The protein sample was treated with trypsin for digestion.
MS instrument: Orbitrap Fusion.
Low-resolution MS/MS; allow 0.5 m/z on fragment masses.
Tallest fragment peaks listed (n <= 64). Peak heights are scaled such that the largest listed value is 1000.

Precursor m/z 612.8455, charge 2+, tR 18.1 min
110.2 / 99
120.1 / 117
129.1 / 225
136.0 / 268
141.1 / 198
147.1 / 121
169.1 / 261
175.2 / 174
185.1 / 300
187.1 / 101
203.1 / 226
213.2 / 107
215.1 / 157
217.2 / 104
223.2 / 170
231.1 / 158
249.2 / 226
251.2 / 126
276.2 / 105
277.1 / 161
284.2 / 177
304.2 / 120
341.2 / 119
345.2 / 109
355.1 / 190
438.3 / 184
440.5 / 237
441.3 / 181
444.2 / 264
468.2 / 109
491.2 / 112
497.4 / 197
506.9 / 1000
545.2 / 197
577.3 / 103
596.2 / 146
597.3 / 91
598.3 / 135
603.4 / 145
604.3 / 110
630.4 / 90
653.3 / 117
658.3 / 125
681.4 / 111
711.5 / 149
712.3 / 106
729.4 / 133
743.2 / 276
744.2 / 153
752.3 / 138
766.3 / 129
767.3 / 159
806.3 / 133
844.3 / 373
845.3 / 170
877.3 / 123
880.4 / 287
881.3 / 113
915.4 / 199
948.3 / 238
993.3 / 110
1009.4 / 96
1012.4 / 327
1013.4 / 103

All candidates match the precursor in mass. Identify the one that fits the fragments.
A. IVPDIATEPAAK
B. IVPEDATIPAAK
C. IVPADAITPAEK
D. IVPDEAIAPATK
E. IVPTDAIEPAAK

C, sequence IVPADAITPAEK.

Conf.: very high, 99%
Labelled peaks:
  147.1 y1+
  185.1 a2+
  213.2 b2+
  276.2 y2+
  444.2 y4+
  468.2 a5+
  506.9 y10++
  545.2 y5+
  658.3 y6+
  729.4 y7+
  844.3 y8+
  845.3 y8+ M+1
  915.4 y9+
  1012.4 y10+
  1013.4 y10+ M+1